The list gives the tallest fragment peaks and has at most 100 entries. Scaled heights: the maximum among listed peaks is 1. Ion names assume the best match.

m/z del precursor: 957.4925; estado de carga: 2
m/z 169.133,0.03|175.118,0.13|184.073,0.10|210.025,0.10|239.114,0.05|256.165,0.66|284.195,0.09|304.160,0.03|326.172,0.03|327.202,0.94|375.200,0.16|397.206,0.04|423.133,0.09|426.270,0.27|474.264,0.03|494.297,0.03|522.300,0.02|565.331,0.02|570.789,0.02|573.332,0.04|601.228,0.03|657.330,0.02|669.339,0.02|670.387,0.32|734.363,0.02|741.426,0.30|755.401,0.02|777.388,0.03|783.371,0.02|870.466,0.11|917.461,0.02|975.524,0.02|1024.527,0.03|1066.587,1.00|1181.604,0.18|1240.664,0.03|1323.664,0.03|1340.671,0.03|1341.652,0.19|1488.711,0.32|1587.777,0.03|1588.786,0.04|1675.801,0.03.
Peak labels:
175.118 y1
304.160 y2
375.200 y3
474.264 y4
670.387 y6
741.426 y7
870.466 y8
1066.587 y10
1181.604 y11
1488.711 y13
1587.777 y14
256.165 b2
327.202 b3
426.270 b4
573.332 b5
1341.652 b12
284.195 internal-LAV
326.172 internal-PVE
397.206 internal-PVEA
423.133 internal-FC[+57.0215]D
1588.786 y14 iso1
Call: [+43.0058]-VLAVFC[+57.0215]DPVEAPVVAER
Estimated confidence: 85%
Other possibilities: something unlisted (confidence 15%)
Calculated monoisotopic mass: 1912.9717 Da | Intensity explained: 87% | Cleavages seen: 14 of 16 | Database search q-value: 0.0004 | Protein: Kininogen (LOC106584303, A0A1S3PBB7) | Taxon: Salmo salar | Precursor neutral mass: 1912.970 Da

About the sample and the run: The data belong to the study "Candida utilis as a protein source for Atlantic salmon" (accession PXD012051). Species sampled: Salmo salar. Digestion of the proteins employed trypsin. Instrument = Q Exactive.